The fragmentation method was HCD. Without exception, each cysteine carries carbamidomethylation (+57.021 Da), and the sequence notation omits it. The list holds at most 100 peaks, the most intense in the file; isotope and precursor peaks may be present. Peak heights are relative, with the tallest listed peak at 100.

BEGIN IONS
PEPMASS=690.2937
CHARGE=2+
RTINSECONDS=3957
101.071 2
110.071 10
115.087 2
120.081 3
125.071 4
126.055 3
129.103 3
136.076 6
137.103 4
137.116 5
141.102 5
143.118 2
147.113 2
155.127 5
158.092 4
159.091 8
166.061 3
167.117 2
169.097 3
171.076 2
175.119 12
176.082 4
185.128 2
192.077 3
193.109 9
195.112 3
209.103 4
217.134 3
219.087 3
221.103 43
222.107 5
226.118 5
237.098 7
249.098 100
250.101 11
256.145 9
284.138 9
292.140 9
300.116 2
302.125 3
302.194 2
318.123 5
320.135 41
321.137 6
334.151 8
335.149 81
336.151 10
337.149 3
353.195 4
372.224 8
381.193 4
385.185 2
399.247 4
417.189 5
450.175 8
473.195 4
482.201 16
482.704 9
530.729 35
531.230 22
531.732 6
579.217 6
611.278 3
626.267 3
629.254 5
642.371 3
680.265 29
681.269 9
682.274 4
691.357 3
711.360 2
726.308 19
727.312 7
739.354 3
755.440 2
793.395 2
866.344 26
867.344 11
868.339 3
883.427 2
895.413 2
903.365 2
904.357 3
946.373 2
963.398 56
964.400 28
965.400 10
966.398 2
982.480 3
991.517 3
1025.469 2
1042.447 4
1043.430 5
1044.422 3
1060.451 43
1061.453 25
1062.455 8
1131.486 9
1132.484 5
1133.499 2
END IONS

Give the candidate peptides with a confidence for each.
[Gln->pyro-Glu]-QHAPPWTEDCR
ID confidence: near certain, 99%

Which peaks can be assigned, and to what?
175.119 y(1)
335.149 y(2)
450.175 y(3)
579.217 y(4)
680.265 y(5)
866.344 y(6)
963.398 y(7)
482.201 y(7)++
1060.451 y(8)
530.729 y(8)++
1131.486 y(9)
249.098 b(2)
320.135 b(3)
417.189 b(4)
158.092 y(1)-NH3
318.123 y(2)-NH3
946.373 y(7)-NH3
473.195 y(7)-H2O++
1042.447 y(8)-H2O
1043.430 y(8)-NH3
626.267 y(10)-NH3++
302.125 b(3)-H2O
221.103 a(2)
292.140 a(3)
141.102 internal AP-CO
167.117 internal PP-CO
169.097 internal AP
195.112 internal PP
209.103 internal HA
256.145 internal PW-CO
284.138 internal PW
381.193 internal PPW
385.185 internal PWT
611.278 internal PPWTE
629.254 internal PWTED
726.308 internal PPWTED
101.071 imm. Q
110.071 imm. H
159.091 imm. W
222.107 a(2) M+1
250.101 b(2) M+1
321.137 b(3) M+1
336.151 y(2) M+1
482.704 y(7)++ M+1
531.230 y(8)++ M+1
531.732 y(8)++ M+2
681.269 y(5) M+1
682.274 y(5) M+2
727.312 internal PPWTED M+1
867.344 y(6) M+1
868.339 y(6) M+2
964.400 y(7) M+1
965.400 y(7) M+2
966.398 y(7) M+3
1061.453 y(8) M+1
1062.455 y(8) M+2
1132.484 y(9) M+1

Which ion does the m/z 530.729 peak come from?
m/z 530.729 is y(8)++: the last 8 residues (PPWTEDCR), charge 2+.

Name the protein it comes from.
Acid ceramidase (ASAH1, Q13510), residues 22 to 32.